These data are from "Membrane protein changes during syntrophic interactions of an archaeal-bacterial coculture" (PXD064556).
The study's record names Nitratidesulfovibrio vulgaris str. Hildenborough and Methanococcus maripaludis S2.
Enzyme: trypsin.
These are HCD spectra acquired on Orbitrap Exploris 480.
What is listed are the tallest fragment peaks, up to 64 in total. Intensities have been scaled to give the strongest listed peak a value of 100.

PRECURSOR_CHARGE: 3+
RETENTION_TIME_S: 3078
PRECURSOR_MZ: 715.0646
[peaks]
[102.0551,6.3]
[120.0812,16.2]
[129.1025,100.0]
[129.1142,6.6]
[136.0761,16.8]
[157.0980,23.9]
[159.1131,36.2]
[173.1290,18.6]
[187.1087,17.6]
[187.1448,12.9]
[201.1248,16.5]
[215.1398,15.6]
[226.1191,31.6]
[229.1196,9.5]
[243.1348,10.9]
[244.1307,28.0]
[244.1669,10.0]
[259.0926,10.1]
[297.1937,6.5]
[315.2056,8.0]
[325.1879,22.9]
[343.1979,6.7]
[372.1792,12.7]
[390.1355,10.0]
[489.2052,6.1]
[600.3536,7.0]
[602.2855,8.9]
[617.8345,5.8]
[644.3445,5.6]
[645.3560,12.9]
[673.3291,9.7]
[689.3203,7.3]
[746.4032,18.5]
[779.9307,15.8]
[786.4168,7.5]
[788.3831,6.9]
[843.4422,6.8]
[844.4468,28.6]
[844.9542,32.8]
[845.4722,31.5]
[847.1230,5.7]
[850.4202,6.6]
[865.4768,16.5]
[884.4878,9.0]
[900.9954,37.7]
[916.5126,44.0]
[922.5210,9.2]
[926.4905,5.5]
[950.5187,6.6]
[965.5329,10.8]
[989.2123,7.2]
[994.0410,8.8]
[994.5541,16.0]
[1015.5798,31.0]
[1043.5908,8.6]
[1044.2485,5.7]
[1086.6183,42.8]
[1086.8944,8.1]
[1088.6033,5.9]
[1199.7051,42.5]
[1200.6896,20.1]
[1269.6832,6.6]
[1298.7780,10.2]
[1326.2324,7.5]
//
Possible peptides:
1. GVSVIEEMVLAVAVTTGDKPK (very likely)
Modifications: none; Calculated mass: 2142.1606 Da; Precursor error: +5.3 ppm; Intensity explained: 74%; Bond coverage: 15 of 20; Measured neutral mass: 2142.172 Da
Annotation: 102.0551 (imm(E)), 129.1025 (a2), 157.0980 (b2), 159.1131 (int VS-CO), 173.1290 (int VT-CO), 187.1087 (int VS), 201.1248 (int VT), 215.1398 (int IE-CO), 226.1191 (b3-H2O), 243.1348 (int IE), 244.1307 (b3), 244.1669 (y2), 259.0926 (int EE), 315.2056 (a4), 325.1879 (b4-H2O), 343.1979 (b4), 372.1792 (int IEE), 390.1355 (int EEM), 489.2052 (int EEMV), 600.3536 (y12++), 645.3560 (y6), 746.4032 (y7), 779.9307 (y15++), 844.4468 (y16++), 844.9542 (y16++ M+1), 845.4722 (y8), 900.9954 (y17++), 916.5126 (y9), 950.5187 (b19++), 994.0410 (y19++), 1015.5798 (y10), 1043.5908 (y20++), 1086.6183 (y11), 1199.7051 (y12), 1298.7780 (y13)